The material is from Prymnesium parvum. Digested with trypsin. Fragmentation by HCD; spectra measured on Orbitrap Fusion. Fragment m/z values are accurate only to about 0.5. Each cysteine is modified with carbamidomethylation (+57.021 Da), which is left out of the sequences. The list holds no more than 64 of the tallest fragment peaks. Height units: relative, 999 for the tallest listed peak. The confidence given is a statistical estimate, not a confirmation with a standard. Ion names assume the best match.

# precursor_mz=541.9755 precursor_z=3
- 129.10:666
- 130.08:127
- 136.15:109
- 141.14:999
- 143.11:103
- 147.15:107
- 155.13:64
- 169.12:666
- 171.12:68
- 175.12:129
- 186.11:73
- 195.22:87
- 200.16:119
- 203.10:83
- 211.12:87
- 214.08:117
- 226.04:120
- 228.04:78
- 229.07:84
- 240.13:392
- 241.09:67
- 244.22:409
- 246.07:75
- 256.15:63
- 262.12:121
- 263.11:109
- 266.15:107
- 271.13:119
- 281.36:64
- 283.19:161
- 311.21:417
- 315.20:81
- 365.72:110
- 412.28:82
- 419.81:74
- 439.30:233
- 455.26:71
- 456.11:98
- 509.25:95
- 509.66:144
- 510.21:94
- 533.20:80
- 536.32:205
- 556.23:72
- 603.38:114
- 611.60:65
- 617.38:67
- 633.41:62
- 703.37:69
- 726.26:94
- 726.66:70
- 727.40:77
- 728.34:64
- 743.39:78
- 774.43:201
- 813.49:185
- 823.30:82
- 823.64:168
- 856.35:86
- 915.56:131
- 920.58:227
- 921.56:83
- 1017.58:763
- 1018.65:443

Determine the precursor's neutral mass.
First m/z − 1.00728, then × 3: 1622.905 Da.

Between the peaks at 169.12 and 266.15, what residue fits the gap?
The gap amounts to 97.03; the matching residue is proline (P) at residue mass 97.05.

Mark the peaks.
147.15 y1 +K, 244.22 y2 +P, 315.20 y3 +A, 823.64 y9, 412.28 y9^2, 920.58 y10 +P, 1017.58 y11 +P, 509.66 y11^2, 169.12 b2 +AP, 266.15 b3 +P, 129.10 y1-H2O, 141.14 a2, 536.32 p-H2O^3, 921.56 y10 13C, 1018.65 y11 13C

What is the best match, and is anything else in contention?
APPAAAKPPPPAATAAPK - 99%

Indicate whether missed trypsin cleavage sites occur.
Count: 0.

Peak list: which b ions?
b2 and b3.